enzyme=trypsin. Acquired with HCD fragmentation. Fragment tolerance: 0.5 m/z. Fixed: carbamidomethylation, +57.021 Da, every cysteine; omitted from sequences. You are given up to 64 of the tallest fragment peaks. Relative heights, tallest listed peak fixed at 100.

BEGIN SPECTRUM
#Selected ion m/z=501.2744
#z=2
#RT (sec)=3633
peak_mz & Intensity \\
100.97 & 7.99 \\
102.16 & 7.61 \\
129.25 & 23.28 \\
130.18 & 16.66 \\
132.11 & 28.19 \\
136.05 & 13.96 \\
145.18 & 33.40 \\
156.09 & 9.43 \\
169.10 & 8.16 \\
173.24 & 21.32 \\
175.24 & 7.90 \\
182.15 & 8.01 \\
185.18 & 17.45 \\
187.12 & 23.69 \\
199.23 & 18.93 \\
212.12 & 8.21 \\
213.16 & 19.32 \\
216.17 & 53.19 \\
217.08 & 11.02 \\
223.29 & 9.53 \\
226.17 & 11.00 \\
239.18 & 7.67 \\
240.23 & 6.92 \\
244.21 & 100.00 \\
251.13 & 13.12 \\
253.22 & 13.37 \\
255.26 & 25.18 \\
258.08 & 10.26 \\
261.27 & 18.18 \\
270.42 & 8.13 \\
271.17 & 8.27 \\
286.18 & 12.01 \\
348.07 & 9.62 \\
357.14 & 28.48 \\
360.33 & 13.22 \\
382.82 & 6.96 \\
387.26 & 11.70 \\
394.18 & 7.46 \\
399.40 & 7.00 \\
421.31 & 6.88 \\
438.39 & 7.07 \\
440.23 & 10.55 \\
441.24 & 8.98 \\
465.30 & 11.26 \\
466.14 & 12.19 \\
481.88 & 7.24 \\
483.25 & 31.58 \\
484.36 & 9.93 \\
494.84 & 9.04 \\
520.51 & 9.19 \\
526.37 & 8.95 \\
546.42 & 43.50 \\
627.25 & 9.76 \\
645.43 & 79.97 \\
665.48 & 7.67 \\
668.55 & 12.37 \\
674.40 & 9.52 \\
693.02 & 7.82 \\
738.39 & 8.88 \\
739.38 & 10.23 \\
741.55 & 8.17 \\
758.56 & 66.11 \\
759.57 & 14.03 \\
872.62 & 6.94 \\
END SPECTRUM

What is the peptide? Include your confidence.
GWLVGEVNK
Reliability: 99%

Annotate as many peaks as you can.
{"y2+": 261.27, "y3+": 360.33, "y5+": 546.42, "y6+": 645.43, "y7+": 758.56, "b2+": 244.21, "b3+": 357.14, "y1-H2O+": 129.25, "b2-H2O+": 226.17, "b4-H2O+": 438.39, "a2+": 216.17, "b7+ or y7-NH3+": 741.55, "y7+ 13C": 759.57}

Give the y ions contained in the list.
y2, y3, y5, y6 and y7.

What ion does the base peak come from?
The peak at m/z 244.21 is b2+: the first 2 residues (GW), charge 1+.

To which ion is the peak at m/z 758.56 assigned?
m/z 758.56 = y7+; the last 7 residues (LVGEVNK), charge 1+.